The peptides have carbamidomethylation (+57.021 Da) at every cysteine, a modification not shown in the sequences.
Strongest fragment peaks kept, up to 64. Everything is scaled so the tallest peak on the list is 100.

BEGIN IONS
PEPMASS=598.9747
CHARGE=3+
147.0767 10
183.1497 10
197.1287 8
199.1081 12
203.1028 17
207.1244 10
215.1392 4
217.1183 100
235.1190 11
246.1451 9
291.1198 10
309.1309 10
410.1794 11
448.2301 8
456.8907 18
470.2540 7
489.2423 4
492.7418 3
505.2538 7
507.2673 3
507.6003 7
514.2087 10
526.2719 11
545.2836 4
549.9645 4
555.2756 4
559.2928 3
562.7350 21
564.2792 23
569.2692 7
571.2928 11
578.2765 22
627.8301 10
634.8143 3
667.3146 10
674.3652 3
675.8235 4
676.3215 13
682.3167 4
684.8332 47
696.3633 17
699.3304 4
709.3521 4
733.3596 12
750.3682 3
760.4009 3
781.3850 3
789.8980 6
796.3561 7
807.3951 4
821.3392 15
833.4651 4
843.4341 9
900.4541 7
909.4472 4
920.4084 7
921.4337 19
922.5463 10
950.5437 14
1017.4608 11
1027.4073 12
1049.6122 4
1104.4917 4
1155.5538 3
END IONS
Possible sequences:
1. GNHTLFHNPHVNPLPT (99%)
PTMs: none
Calculated mass: 1793.8962 Da
Precursor mass error: +3.4 ppm
Intensity explained: 51%
Bond coverage: 8 of 15
Order not fixed by the main ion series: G1-H3, L5-H7, P9-H10, V11-N12, P15-T16
Ions assigned: 197.1287 int TL-18 | 199.1081 y2-18 | 207.1244 int PH-28 | 215.1392 int TL | 217.1183 y2 | 235.1190 int PH | 291.1198 b3-18 | 309.1309 b3 | 410.1794 b4 | 448.2301 int NPHV | 505.2538 b5-18 | 545.2836 int PHVNP | 569.2692 b10-18^2 | 578.2765 b10^2 | 627.8301 y11-18^2 | 675.8235 b12-18^2 | 676.3215 b12-17^2 | 684.8332 b12^2 | 733.3596 b13^2 | 760.4009 y7-17 | 781.3850 b14-17^2 | 789.8980 b14^2 | 807.3951 b7 | 921.4337 b8 | 1155.5538 b10

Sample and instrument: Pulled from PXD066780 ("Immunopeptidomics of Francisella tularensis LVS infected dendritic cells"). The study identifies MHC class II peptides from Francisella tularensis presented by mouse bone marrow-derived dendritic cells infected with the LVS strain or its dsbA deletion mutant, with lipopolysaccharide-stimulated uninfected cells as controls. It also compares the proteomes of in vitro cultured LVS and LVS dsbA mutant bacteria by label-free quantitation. No protease step here; the peptides were measured undigested. MS instrument: Q Exactive.